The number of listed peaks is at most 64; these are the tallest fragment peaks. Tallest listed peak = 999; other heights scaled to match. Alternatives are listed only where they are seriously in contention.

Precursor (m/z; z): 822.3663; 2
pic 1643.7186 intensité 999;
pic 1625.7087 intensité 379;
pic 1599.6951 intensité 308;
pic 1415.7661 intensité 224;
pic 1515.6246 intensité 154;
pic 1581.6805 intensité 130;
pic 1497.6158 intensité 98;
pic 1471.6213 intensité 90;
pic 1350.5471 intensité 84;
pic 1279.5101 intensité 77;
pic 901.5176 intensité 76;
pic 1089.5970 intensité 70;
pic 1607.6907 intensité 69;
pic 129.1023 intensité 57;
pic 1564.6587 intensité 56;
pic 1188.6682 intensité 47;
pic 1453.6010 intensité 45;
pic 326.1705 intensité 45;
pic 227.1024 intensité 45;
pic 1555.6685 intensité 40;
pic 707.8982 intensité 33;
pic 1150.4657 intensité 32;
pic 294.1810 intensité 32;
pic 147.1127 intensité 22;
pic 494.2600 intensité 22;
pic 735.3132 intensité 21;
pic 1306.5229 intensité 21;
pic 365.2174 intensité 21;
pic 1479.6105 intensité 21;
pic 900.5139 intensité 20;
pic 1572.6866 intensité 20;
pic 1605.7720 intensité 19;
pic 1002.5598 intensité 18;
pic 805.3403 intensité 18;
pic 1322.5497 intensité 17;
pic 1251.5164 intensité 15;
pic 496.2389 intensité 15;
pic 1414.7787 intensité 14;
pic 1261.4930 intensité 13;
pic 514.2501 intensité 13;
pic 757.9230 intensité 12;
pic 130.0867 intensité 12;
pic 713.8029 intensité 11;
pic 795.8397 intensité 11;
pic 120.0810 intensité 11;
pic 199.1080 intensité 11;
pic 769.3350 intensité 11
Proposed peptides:
#1 ATGPNGEALTAEEAFK with a calcium ion in place of two protons (+37.947 Da) (unlocalised): 40%
Precursor neutral mass: 1642.718 Da
Fragment assignments: parent at 1643.7186, b15 at 1497.6158, b14 at 1350.5471, b13 at 1279.5101, y1-H2O at 129.1023, y15-NH3 at 1555.6685, b12 at 1150.4657, y2 at 294.1810, y1 at 147.1127, y4 at 494.2600, y3 at 365.2174, b15-H2O at 1479.6105, y15 at 1572.6866, a14 at 1322.5497, a13 at 1251.5164, b13-H2O at 1261.4930, y1-NH3 at 130.0867, immonium F at 120.0810

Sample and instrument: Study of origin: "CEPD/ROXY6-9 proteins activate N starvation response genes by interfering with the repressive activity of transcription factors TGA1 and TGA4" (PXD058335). The sample material stems from Arabidopsis thaliana. Recorded for this sample: strain: Col-0; material: root; treatment: biotin 150 µM, 1 h; extract: streptavidin pull-down of biotinylated proteins. Proteolysis was carried out with trypsin. The instrument in this experiment was Q Exactive HF. The software merged each recognised isotope cluster into one peak at charge 1.